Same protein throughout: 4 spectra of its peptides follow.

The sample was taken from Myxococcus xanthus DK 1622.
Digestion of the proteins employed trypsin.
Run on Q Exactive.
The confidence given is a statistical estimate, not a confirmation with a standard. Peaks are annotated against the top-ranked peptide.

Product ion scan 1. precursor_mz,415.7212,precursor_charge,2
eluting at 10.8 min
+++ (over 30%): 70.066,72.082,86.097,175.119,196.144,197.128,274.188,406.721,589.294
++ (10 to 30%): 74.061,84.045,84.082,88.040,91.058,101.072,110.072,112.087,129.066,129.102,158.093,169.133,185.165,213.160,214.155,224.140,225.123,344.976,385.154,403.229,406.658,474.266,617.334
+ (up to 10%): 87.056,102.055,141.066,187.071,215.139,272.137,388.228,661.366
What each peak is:
175.119: y(1) +R
274.188: y(2) +V
403.229: y(3) +E
474.266: y(4) +A
589.294: y(5) +D
158.093: y(1)-17
224.140: b(2)-18
225.123: b(2)-17
101.072: a(1)
214.155: a(2)
406.721: p-18(2+)
187.071: internal DA
72.082: Imm-V
84.045: Imm-E-18
86.097: Imm-L/I
88.040: Imm-D
102.055: Imm-E
112.087: Imm-R-17
Proposed peptides:
#1 QIDAEVR 95%

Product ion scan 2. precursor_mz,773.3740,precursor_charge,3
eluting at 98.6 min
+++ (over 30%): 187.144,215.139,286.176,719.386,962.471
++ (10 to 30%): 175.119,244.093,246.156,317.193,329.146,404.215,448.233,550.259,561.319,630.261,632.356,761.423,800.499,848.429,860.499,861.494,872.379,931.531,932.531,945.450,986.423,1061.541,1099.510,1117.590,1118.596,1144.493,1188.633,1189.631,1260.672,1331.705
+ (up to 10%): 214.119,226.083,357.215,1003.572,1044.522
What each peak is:
175.119: y(1) +R
246.156: y(2) +A
317.193: y(3) +A
448.233: y(4) +M
561.319: y(5) +L
632.356: y(6) +A
719.386: y(7) +S
848.429: y(8) +E
962.471: y(9) +N
1061.541: y(10) +V
1144.493: b(12)
945.450: y(9)-17
1044.522: y(10)-17
214.119: internal VN
226.083: internal EN-18
244.093: internal EN
Proposed peptides:
#1 GTPGMTGADLENLVNESALMAAR 99%
Likely co-fragmented peptide: TLAAADAAVMLIDAAK (2+), giving b(2) 215.139, b(3) 286.176, b(4) 357.215, y(4) 404.215, y(7) 761.423, y(9) 931.531, y(11) 1117.590, y(12) 1188.633

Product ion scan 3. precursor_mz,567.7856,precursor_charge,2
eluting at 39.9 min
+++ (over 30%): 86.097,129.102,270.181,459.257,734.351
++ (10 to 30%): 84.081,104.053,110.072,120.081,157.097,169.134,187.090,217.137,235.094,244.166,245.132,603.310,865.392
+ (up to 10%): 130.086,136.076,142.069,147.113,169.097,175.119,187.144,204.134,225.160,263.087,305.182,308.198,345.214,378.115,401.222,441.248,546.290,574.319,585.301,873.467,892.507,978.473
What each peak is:
147.113: y(1) +K
204.134: y(2) +G
305.182: y(3) +T
459.257: y(5) +PG
546.290: y(6) +S
603.310: y(7) +G
734.351: y(8) +M
865.392: y(9) +M
978.473: y(10) +L
157.097: b(2) +GV
270.181: b(3) +L
401.222: b(4) +M
130.086: y(1)-17
441.248: y(5)-18
585.301: y(7)-18
129.102: a(2)
217.137: internal LM-28
245.132: internal LM
84.081: Imm-K-17
86.097: Imm-L/I
104.053: Imm-M
Proposed peptides:
#1 GVLMMGSPGTGK 99%
Likely co-fragmented peptide: MMDALASATPK (2+), giving y(2) 244.166, b(2) 263.087, y(3) 345.214, b(3) 378.115, y(6) 574.319, y(9) 873.467

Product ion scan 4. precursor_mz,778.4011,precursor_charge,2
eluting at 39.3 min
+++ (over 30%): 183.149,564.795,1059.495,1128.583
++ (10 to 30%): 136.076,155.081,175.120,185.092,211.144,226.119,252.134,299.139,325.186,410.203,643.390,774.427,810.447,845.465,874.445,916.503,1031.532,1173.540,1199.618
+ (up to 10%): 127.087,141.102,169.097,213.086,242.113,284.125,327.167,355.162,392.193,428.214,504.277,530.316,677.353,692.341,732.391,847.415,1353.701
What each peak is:
175.120: y(1) +R
643.390: y(5)
774.427: y(6) +M
845.465: y(7) +A
916.503: y(8) +A
1031.532: y(9) +D
1128.583: y(10) +P
564.795: y(10)(2+)
1199.618: y(11) +A
1353.701: y(13) +GP
677.353: y(13)(2+)
428.214: b(5)
185.092: b(2)-18
242.113: b(3)-18
410.203: b(5)-18
127.087: internal GP-28
141.102: internal PA-28
155.081: internal GP
169.097: internal PA
213.086: internal PD
226.119: internal GPA
284.125: internal APD
327.167: internal TGPA
355.162: internal APDA
Proposed peptides:
#1 TTGPAPDAAMLNQLR 99%

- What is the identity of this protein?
  ATP-dependent zinc metalloprotease FtsH (ftsH, Q1D491).

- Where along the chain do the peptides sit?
  TTGPAPDAAMLNQLR (72-86), GVLMMGSPGTGK (190-201), GTPGMTGADLENLVNESALMAAR (355-377), QIDAEVR (545-551).

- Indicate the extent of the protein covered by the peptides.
  57 of 638 residues; coverage 9%.